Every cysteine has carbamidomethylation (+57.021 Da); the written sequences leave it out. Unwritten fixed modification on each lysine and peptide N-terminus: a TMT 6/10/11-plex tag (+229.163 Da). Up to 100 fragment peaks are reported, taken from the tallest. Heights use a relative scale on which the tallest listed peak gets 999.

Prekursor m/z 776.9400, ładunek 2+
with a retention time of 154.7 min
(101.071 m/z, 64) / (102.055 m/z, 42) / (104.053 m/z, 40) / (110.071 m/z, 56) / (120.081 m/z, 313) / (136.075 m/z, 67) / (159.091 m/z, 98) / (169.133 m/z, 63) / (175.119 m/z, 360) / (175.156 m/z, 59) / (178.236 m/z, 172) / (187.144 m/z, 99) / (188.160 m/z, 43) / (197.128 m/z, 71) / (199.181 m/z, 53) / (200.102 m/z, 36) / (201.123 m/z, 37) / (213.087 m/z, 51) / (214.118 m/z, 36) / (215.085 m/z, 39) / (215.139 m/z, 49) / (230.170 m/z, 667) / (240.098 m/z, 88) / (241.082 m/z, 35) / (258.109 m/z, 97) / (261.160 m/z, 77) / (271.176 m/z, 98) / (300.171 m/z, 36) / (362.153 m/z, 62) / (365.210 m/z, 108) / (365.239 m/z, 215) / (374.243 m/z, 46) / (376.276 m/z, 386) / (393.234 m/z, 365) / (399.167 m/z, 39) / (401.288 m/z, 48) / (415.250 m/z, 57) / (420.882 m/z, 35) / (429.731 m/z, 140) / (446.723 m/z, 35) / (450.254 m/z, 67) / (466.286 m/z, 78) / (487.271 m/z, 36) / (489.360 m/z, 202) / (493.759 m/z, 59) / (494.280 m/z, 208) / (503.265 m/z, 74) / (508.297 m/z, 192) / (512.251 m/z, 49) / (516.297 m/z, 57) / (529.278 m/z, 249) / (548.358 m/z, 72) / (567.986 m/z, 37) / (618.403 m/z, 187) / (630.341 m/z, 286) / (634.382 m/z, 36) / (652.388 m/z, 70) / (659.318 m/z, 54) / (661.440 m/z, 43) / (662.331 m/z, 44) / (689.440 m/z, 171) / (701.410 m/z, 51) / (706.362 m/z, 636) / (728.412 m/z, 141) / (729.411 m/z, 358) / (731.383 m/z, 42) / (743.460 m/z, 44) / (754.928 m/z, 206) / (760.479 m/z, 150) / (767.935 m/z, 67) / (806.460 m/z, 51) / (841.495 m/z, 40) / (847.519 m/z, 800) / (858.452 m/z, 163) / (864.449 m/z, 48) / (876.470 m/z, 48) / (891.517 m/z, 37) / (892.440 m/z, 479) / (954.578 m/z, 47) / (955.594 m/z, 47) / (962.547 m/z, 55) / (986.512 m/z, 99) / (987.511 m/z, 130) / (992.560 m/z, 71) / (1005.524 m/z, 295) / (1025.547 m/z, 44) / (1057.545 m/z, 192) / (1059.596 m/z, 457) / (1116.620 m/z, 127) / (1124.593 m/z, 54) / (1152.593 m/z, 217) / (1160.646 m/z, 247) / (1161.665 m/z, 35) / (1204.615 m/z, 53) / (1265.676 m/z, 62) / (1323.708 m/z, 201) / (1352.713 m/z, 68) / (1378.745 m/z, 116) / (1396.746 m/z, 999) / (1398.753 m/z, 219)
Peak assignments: y1 +R = 175.119; y3 +LL = 401.288; y4 +F = 548.358; y5 +I = 661.440; y6 +W = 847.519; y7 +D = 962.547; y8 +P = 1059.596; y9 +T = 1160.646; b1 +Y = 393.234; b2 +T = 494.280; b4 +PD = 706.362; b5 +W = 892.440; b6 +I = 1005.524; b7 +F = 1152.593; b8 +L = 1265.676; y2-17 = 271.176; b6-18 = 987.511; a1 = 365.239; a2 = 466.286; a5 = 864.449; a7 = 1124.593; precursor-18^2 = 767.935; internal IFL = 374.243; internal PDW = 399.167; internal PDWI = 512.251; internal PDWIF = 659.318; imm(F) = 120.081; imm(Y) = 136.075; imm(W) = 159.091; tag ion = 230.170
Putative IDs:
1) YTPDWIFLLR	0.99
Molecular formula: C74[13C]4H114N15[15N]O17
Theoretical neutral mass: 1551.8652 Da
Precursor mass error: +0.1 ppm
Intensity explained: 46%
Bond coverage: 9 of 9
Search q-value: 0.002
Termini: one end was not made by the enzyme
Order taken from the database: none

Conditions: The sample originates from Felis catus. Experimental condition: material: kidney medulla. The peptides result from digestion with trypsin. Instrument of acquisition: Orbitrap Fusion Lumos.